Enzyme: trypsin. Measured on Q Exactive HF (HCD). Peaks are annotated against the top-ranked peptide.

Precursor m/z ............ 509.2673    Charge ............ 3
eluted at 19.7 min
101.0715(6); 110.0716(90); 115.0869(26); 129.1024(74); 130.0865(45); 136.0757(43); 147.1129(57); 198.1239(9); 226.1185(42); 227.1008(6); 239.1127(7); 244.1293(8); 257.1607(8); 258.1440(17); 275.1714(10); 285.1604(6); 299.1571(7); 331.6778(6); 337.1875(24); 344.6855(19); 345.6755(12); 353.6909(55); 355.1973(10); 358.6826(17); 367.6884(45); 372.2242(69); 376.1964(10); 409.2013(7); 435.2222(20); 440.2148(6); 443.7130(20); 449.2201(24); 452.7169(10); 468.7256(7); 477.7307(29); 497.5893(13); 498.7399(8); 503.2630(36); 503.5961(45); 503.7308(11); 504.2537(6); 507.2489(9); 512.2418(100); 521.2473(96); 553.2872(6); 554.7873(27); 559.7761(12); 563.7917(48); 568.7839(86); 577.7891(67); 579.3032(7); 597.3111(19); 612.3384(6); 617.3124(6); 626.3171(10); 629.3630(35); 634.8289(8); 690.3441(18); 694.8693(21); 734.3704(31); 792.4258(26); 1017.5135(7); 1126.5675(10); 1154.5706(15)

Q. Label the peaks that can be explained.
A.
y1: 147.1129
y2: 275.1714
y3: 372.2242
y6: 629.3630
y7: 792.4258
y12(2+): 694.8693
b2: 239.1127
b5: 597.3111
b5(2+): 299.1571
b6: 734.3704
b6(2+): 367.6884
b7(2+): 449.2201
b8(2+): 477.7307
b9(2+): 521.2473
b10: 1154.5706
b10(2+): 577.7891
b11(2+): 626.3171
b12(2+): 690.3441
y1-18: 129.1024
y1-17: 130.0865
y2-18: 257.1607
y2-17: 258.1440
y3-17: 355.1973
y6-17: 612.3384
b5-18: 579.3032
b6-18(2+): 358.6826
b7-18(2+): 440.2148
b8-18(2+): 468.7256
b9-18(2+): 512.2418
b10-18(2+): 568.7839
b11-18(2+): 617.3124
parent-18(3+): 503.2630
parent-17(3+): 503.5961
internal-PQ-28: 198.1239
internal-PQ: 226.1185
imm(Q): 101.0715
imm(H): 110.0716
imm(Y): 136.0757

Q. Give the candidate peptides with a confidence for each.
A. HTRTTHYGSLPQK
Match probability: 99%
Lower-ranked matches: n/a

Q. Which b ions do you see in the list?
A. b2, b5, b6, b7, b8, b9, b10, b11 and b12.

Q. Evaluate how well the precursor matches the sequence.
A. We calculate m/z 509.2672, so the error is +0.2 ppm.

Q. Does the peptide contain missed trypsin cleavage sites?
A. missed=1; after R3.